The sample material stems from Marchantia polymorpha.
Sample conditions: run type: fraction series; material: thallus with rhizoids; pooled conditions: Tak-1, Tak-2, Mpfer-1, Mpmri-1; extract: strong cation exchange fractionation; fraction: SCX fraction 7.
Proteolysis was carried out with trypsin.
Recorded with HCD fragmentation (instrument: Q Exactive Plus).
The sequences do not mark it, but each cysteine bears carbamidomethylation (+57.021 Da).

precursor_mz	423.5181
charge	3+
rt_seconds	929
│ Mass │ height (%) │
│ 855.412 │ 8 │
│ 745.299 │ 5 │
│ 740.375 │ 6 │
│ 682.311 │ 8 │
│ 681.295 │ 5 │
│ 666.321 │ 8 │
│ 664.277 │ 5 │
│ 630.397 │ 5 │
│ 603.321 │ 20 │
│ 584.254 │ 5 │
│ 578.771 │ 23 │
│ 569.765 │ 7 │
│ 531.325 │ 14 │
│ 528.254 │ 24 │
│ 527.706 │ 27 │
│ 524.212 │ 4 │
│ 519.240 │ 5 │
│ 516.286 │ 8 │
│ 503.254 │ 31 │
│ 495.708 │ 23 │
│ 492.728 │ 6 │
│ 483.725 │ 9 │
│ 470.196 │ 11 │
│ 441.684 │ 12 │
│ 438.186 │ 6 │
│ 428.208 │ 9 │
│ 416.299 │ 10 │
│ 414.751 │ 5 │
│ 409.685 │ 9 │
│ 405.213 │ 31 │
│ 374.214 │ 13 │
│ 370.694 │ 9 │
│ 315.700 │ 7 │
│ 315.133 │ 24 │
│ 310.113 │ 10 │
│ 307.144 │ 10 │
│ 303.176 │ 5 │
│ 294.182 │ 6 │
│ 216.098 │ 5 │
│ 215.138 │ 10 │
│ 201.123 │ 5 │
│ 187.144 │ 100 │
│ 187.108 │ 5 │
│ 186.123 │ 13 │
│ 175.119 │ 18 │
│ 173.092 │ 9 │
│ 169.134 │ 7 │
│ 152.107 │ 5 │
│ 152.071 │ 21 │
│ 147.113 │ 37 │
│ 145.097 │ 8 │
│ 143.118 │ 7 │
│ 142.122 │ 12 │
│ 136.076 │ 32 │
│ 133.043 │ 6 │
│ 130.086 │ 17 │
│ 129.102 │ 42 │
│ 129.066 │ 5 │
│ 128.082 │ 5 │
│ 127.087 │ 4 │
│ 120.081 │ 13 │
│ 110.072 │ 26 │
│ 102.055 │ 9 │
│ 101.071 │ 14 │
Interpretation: TIDGHQM[Oxidation]YCK (high)
Modifications: oxidation on M7 | Monoisotopic mass: 1267.5325 Da | Intensity explained: 46% | Cleavages seen: 7 of 9 | Residues the ladder does not order: Q6-Y8
Annotated peaks: 101.071 is immonium Q | 110.072 is immonium H | 129.102 is y1-H2O | 130.086 is y1-NH3 | 133.043 is immonium C(cam) | 136.076 is immonium Y | 147.113 is y1 | 187.144 is a2 | 215.138 is b2 | 307.144 is y2 | 310.113 is int DGH | 409.685 is y6-CH4SO^2+ | 441.684 is y6^2+ | 470.196 is y7^2+ | 495.708 is y8-CH4SO^2+ | 527.706 is y8^2+ | 584.254 is y9^2+ | 745.299 is y5